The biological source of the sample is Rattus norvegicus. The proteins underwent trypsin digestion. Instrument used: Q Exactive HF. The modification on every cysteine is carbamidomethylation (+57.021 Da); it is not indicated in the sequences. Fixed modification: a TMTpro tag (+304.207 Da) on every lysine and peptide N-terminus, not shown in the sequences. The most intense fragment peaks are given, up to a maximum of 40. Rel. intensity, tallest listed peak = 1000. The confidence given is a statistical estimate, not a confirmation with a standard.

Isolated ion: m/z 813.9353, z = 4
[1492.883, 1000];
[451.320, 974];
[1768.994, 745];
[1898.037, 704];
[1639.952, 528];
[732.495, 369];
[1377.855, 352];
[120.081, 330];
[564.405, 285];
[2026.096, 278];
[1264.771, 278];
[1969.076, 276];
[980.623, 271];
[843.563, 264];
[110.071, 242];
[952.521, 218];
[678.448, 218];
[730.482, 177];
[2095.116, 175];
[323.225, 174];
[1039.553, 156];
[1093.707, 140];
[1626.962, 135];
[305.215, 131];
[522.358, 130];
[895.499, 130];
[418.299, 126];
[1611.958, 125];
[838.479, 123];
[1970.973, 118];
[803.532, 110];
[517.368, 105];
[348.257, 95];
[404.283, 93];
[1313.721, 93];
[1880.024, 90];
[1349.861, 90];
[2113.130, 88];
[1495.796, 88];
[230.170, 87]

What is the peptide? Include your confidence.
VVAGVLHLGNIDFEEAGSTSGGCNLK (confidence 99%)

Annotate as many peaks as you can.
451.320 y1, 564.405 y2, 678.448 y3, 838.479 y4, 895.499 y5, 952.521 y6, 1039.553 y7, 404.283 b1, 730.482 b5, 843.563 b6, 980.623 b7, 1093.707 b8, 1264.771 b10, 1377.855 b11, 1492.883 b12, 1639.952 b13, 1768.994 b14, 1898.037 b15, 1969.076 b16, 2026.096 b17, 2113.130 b18, 1880.024 b15-H2O, 2095.116 b18-H2O, 1349.861 a11, 1611.958 a13, 110.071 Imm-H, 120.081 Imm-F, 305.215 intact tag